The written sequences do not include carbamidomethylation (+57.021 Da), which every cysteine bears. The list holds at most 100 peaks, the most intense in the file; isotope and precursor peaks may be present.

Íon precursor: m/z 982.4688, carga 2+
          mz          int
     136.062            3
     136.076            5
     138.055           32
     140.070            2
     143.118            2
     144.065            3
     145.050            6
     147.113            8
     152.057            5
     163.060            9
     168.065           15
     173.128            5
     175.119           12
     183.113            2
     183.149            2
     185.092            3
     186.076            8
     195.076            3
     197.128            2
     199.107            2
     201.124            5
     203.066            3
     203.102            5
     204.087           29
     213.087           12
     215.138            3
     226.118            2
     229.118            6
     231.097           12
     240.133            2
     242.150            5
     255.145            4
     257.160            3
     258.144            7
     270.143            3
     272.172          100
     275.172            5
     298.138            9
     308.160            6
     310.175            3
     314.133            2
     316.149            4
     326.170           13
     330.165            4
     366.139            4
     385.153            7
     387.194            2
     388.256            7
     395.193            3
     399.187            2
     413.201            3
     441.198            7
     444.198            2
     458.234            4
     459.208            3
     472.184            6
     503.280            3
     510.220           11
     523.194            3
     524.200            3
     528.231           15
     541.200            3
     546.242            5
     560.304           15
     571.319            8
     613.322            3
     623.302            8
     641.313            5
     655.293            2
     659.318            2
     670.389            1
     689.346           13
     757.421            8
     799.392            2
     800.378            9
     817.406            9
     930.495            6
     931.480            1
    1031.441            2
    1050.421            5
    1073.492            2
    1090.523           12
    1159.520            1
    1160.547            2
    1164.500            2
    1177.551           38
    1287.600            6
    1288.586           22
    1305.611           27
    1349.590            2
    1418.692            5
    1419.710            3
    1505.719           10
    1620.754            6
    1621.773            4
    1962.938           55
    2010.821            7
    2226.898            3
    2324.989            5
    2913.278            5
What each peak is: y1 +K (147.11), y2 +Q (275.17), y3 +I (388.26), y4 +D (503.28), y5 +G (560.30), y6 +E (689.35), y7 +Q (817.41), y8 +I (930.50), y9 +C (1090.52), y10 +S (1177.55), y11 +Q (1305.61), y12 +I (1418.69), y13 +S (1505.72), y14 +D (1620.75), b2 +ET (231.10), b4 +ID (459.21), b5 +S (546.24), b6 +I (659.32), y2-H2O (257.16), y2-NH3 (258.14), y7-H2O (799.39), y7-NH3 (800.38), y9-NH3 (1073.49), y11-H2O (1287.60), y11-NH3 (1288.59), b2-H2O (213.09), b3-H2O (326.17), b4-H2O (441.20), b5-H2O (528.23), b6-H2O (641.31), a2 (203.10), internal IDS-H2O (298.14), internal IDS (316.15), internal TID (330.17)
First choice: ETIDSIQSCIQEGDIQK
Estimated confidence: 0.99
Modifications: only the fixed ones | Elemental formula: C80H134N22O33S | Monoisotopic mass: 1962.9204 Da | Precursor mass error: +1.3 ppm | Share of listed intensity explained: 40% | Bond coverage: 15 of 16 | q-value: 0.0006 | Stretches of unproven order: E1-T2

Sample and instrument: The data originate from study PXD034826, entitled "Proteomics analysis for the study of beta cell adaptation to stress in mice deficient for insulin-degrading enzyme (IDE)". The sample was sourced from Mus musculus. Experimental condition: strain: NOD; material: pancreatic islets. The digestion used trypsin. The peptides were measured on timsTOF. Peaks come from MaxQuant's processed lists, in which most multiply charged fragments are given as 1+.